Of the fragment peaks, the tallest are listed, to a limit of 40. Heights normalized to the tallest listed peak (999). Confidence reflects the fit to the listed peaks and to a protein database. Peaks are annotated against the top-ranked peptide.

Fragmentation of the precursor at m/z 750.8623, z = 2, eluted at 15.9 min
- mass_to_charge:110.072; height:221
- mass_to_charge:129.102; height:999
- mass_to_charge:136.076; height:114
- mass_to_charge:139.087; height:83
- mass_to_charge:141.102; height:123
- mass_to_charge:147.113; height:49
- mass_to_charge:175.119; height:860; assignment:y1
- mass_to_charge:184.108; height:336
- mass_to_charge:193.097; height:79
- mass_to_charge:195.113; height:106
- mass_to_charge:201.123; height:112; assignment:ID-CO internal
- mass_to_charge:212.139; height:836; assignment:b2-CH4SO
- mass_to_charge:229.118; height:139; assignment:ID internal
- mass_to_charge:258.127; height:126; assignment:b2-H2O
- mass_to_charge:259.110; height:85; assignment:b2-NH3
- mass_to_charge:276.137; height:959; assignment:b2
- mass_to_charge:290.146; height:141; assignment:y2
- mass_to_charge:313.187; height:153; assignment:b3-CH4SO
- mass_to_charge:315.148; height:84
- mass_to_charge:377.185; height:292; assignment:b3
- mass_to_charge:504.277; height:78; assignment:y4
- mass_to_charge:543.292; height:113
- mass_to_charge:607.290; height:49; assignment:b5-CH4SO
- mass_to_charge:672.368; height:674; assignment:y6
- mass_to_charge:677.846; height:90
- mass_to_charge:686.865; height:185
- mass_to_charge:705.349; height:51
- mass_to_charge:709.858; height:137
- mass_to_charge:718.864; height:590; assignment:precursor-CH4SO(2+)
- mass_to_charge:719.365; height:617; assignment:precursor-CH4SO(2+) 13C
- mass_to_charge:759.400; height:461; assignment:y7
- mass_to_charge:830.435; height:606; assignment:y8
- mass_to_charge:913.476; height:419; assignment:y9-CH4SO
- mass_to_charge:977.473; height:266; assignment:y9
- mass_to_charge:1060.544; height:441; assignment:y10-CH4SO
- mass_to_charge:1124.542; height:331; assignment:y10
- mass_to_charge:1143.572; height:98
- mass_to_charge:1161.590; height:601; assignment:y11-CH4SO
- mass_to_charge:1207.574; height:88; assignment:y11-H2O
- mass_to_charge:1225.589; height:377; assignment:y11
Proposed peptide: M[+15.9949]KTFM[+15.9949]ASPATIDR, 0.99
Modifications: oxidation on M1 and oxidation on M5 | Matched intensity: 76% | Bond coverage: 9 of 12 | Source protein: Large ribosomal subunit protein uL13 (rplM, C7G8L1) | Taxon: Roseburia intestinalis | Observed mass: 1499.710 Da

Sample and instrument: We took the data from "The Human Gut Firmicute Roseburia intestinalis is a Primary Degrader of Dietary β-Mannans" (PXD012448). Biological source: Roseburia intestinalis L1-82. Recorded for this sample: strain: L1-82; genome: PRJNA30005; medium: YCFA with 0.5% acetylated galactoglucomannan; time: mid-exponential phase. Protease for the digest: trypsin. Data were collected with HCD fragmentation on Q Exactive.